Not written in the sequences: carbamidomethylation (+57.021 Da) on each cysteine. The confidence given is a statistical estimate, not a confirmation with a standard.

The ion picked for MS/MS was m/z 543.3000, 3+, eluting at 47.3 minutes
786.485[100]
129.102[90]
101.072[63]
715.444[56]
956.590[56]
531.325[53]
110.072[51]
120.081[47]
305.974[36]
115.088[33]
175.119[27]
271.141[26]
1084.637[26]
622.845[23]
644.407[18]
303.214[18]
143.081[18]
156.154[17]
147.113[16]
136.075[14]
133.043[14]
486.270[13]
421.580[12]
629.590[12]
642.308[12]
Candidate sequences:
  AAQLCGAGLAAIVEKR (prob. 90%)
Formula: C69H122N22O21S
Monoisotopic mass: 1626.8876 Da
Matched intensity: 63%
Backbone bonds with an ion: 11 of 15
Source protein: Hexokinase HKDC1 (HKDC1, Q2TB90)
Organism: Homo sapiens
Precursor neutral mass: 1626.878 Da
Residues whose order the peaks leave open: G6-A7, G8-L9, V13-E14
Assignments:
m/z 786.485: y7
m/z 101.072: imm. Q
m/z 715.444: y6
m/z 956.590: y9
m/z 531.325: y4
m/z 115.088: a2
m/z 175.119: y1
m/z 271.141: b3
m/z 1084.637: y11
m/z 622.845: y12 2+
m/z 644.407: y5
m/z 303.214: y2
m/z 143.081: b2
m/z 133.043: imm. C(cam)

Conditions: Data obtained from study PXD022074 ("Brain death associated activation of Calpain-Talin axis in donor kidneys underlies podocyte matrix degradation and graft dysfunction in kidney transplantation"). The sample originates from Homo sapiens. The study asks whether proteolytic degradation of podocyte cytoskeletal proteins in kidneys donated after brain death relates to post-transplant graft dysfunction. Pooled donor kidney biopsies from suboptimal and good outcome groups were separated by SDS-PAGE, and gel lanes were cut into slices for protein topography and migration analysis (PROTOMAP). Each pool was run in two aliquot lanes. Proteolysis was carried out with trypsin. Run on Q Exactive HF.